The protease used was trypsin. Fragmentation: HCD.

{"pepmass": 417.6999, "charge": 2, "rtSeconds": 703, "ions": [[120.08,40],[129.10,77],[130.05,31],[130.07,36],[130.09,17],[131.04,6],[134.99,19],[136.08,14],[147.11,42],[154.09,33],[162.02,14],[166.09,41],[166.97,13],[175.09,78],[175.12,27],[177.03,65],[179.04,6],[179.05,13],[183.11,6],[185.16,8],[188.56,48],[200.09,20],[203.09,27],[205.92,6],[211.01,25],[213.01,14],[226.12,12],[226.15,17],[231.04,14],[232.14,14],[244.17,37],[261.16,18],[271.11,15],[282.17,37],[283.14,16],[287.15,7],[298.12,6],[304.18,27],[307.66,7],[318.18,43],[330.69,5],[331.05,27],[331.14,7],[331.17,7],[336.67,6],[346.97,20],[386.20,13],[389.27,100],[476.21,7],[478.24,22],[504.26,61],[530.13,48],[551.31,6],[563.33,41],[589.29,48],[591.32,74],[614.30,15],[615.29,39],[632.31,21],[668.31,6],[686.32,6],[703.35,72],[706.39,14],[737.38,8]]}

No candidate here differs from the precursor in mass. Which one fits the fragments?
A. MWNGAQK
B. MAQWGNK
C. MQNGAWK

(B)
A count of matched b and y ions gives 2 for A, 8 for B and 2 for C.

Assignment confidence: very strong
Fragment assignments:
175.09 → a2
129.10 → y1-H2O
703.35 → y6
504.26 → y4
318.18 → y3
147.11 → y1
615.29 → y5-NH3
203.09 → b2
632.31 → y5
261.16 → y2
130.09 → y1-NH3
331.14 → b3
686.32 → y6-NH3